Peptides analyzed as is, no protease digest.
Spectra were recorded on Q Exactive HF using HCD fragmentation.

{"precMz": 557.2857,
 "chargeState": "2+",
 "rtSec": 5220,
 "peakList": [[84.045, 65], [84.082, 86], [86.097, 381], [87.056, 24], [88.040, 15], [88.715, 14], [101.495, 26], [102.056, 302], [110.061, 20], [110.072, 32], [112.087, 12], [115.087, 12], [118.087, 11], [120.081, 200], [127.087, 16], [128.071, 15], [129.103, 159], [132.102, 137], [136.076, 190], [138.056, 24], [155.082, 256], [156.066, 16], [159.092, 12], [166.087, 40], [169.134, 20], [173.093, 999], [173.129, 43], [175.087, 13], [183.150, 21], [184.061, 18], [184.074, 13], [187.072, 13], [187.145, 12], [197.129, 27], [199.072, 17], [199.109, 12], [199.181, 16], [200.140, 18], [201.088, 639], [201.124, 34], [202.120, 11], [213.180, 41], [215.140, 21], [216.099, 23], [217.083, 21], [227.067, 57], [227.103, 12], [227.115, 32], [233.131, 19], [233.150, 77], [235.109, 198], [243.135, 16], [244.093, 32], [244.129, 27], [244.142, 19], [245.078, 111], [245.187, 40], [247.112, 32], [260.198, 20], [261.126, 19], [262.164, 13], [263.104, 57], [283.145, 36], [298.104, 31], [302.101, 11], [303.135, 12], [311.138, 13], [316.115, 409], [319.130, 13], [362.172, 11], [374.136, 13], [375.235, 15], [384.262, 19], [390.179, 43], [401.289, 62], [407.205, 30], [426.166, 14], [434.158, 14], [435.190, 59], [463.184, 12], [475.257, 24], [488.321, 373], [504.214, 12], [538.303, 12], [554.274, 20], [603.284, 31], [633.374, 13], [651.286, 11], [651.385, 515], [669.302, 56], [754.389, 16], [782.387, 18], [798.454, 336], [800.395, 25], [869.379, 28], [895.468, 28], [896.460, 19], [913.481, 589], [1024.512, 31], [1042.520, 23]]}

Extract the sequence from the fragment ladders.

Precursor m/z 557.2857 at 2+ works out to 1112.557 Da neutral mass.

From the C-terminus, the y series, with water plus one proton (19.018) as its origin:
y1 132.102: +113.084 = L/I
y2 245.187: +113.085 = L/I
y3 401.289: +156.102 = R
y4 488.321: +87.032 = S
y5 651.385: +163.064 = Y
y6 798.454: +147.069 = F
y7 913.481: +115.027 = D
y8 1042.520: +129.039 = E
Difference between MH+ and the last y ion: 71.04 = A

b ions in order from the N-terminus, measured from a proton (1.007):
b2 201.088: +200.081 = a gap (could be A + E, or C + P, in either order)
b3 316.115: +115.027 = D
b4 463.184: +147.069 = F
b 869.379: +406.195 = an unassigned stretch
MH+ - H2O - last b ion: 226.17 = a gap consistent with L/I + L/I

Spectrum assigned to AEDFYSRLL (calc. 1112.550 Da). The steps do not tell L from I, so the letters chosen there are not shown by the ladders.

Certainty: very high
Fragment annotation: 84.05 Imm-E-H2O; 86.10 Imm-L/I; 88.04 Imm-D; 102.06 Imm-E; 112.09 Imm-R-NH3; 120.08 Imm-F; 132.10 y1; 136.08 Imm-Y; 173.09 a2; 201.09 b2; 217.08 internal ED-CO; 227.07 internal ED-H2O; 235.11 internal DF-CO; 244.14 internal SR; 245.08 internal ED; 245.19 y2; 263.10 internal DF; 283.15 internal FY-CO; 298.10 b3-H2O; 311.14 internal FY; 316.12 b3; 384.26 y3-NH3; 401.29 y3; 407.21 internal YSR; 426.17 internal DFY; 435.19 b7++; 463.18 b4; 488.32 y4; 554.27 internal FYSR; 633.37 y5-H2O; 651.39 y5; 798.45 y6; 869.38 b7; 895.47 y7-H2O; 896.46 y7-NH3; 913.48 y7; 1024.51 y8-H2O; 1042.52 y8